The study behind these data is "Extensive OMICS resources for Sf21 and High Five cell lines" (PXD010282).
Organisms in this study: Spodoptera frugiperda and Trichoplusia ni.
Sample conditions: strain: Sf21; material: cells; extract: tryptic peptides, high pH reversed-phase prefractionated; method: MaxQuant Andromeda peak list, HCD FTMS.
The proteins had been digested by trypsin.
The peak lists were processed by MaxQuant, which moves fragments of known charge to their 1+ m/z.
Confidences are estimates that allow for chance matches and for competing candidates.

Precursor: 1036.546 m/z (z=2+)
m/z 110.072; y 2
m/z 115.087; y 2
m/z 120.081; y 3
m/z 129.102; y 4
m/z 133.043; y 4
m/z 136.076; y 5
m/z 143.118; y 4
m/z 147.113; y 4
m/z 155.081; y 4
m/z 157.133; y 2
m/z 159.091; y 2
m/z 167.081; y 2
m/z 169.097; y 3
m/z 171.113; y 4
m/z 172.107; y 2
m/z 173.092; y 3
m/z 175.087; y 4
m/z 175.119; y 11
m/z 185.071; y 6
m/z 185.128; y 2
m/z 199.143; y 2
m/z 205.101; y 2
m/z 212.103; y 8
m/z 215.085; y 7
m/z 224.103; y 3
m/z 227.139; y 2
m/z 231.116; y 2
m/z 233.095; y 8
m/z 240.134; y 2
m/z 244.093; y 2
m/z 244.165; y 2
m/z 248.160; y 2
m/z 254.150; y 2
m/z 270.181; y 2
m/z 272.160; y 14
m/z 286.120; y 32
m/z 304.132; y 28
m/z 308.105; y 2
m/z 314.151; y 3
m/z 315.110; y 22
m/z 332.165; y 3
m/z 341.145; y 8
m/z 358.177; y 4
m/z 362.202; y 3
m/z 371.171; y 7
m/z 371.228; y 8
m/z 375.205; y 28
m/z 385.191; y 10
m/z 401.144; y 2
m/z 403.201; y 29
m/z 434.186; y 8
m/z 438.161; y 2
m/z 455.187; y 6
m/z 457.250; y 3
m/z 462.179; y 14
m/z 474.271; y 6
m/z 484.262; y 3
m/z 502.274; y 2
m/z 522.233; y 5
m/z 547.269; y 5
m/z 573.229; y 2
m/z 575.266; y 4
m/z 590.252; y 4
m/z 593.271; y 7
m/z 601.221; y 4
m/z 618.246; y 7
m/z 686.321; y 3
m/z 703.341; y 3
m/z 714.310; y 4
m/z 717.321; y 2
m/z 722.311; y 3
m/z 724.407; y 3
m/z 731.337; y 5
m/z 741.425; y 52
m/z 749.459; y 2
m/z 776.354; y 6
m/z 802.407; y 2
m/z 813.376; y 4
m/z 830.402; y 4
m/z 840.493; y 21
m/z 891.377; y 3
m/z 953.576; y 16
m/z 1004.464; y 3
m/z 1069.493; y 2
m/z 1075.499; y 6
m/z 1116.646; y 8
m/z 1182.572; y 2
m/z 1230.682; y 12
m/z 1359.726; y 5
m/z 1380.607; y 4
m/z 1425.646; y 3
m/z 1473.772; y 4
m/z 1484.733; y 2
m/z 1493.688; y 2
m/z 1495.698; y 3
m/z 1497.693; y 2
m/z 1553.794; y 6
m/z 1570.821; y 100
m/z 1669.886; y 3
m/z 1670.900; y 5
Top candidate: MTAVVPNENYIVPGIVAER
Estimated probability: 99%
Lower-ranked matches: -
Matched intensity: 68% | Cleavages seen: 13 of 18 | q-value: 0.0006
Annotation:
y1 +R	175.119
y4 +VAE	474.271
y7 +PGI	741.425
y8 +V	840.493
y9 +I	953.576
y10 +Y	1116.646
y11 +N	1230.682
y12 +E	1359.726
y13 +N	1473.772
y14 +P	1570.821
y15 +V	1669.886
b2 +MT	233.095
b3 +A	304.132
b4 +V	403.201
b5 +V	502.274
y14-NH3	1553.794
b2-H2O	215.085
b3-H2O	286.120
b4-H2O	385.191
b5-H2O	484.262
a2	205.101
a4	375.205
int(AV-CO)	143.118
int(PG)	155.081
int(AV)	171.113
int(TA)	173.092
int(VV)	199.143
int(PN)	212.103
int(NE)	244.093
int(VPG)	254.150
int(AVV)	270.181
int(TAV)	272.160
int(PNE)	341.145
int(TAVV)	371.228
int(PNEN)	455.187
int(PNENYI)	731.337
immonium Y	136.076
y15 13C	1670.900